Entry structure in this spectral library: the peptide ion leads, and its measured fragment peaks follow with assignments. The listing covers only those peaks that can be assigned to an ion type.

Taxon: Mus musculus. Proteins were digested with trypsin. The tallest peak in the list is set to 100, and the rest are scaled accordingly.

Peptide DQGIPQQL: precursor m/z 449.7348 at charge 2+
101.071 22 imm(Q)
132.102 18 y1
226.082 8 b2-H2O
227.066 11 b2-NH3
242.150 32 y2-H2O
243.131 26 y2-NH3
244.092 54 b2
260.160 13 y2
284.088 8 b3-NH3
301.114 100 b3
354.176 30 internal PQQ
386.203 29 a4
414.197 30 b4
468.245 15 y4-NH3
485.273 26 y4
Reliability: 99%

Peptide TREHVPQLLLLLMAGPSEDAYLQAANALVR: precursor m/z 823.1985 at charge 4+
101.071 11 imm(Q)
136.076 55 imm(Y)
175.119 31 y1
274.187 14 y2
387.271 11 y3
424.723 15 b7(2+)
429.161 15 internal PSED
481.264 43 b8(2+)
537.806 74 b9(2+)
572.352 25 y5
594.348 96 b10(2+)
623.326 44 b5
643.389 54 y6
650.890 100 b11(2+)
707.432 66 b12(2+)
714.425 78 y7
772.951 15 b13(2+)
773.457 16 b13(2+) isotope
808.472 20 b14(2+)
825.458 13 y8-NH3
836.980 14 b15(2+)
842.484 91 y8
955.570 48 y9
1051.059 16 b19(2+)
1074.613 10 b9
1086.580 24 b20(2+)
1118.635 29 y10
1168.106 11 b21(2+)
1187.693 10 b10
1189.670 12 y11
Reliability: 99%

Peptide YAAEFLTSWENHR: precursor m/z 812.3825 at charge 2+
120.081 27 imm(F)
136.076 31 imm(Y)
175.119 16 y1
235.107 21 b2
288.135 32 b3-H2O
417.176 100 b4-H2O
595.290 19 y9(2+)
828.369 20 y6
929.422 28 y7
1042.507 26 y8
Reliability: 99%

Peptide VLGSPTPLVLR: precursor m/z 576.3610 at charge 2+
158.092 10 y1-NH3
171.113 15 internal LG
175.119 62 y1
183.149 19 internal PL-CO
185.165 66 a2
211.143 9 internal PL
213.160 34 b2
270.180 12 b3
271.175 12 y2-NH3
288.202 11 y2
597.408 26 y5
795.511 80 y7
939.561 100 y9
1052.644 11 y10
Reliability: 99%

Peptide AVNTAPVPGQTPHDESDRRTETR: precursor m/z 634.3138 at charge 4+
143.118 22 a2
169.098 6 internal AP
169.133 39 internal PV-CO
171.113 11 b2
175.120 6 y1
197.128 16 internal PV
198.087 11 internal NT-H2O
216.098 18 internal NT
269.124 8 internal NTA-H2O
276.166 9 y2
285.156 6 b3
287.134 6 internal NTA
368.192 11 b4-H2O
386.203 6 b4
409.733 10 y6(2+)
439.230 11 b5-H2O
457.242 5 b5
575.284 7 y9(2+)
627.964 100 y16(3+)
660.983 6 y17(3+)
693.338 12 b14(2+)
740.846 5 y12-H2O(2+)
749.850 8 y12(2+)
892.912 5 y15(2+)
932.440 30 y16-H2O(2+)
941.444 41 y16(2+)
1039.506 6 y18(2+)
Reliability: 99%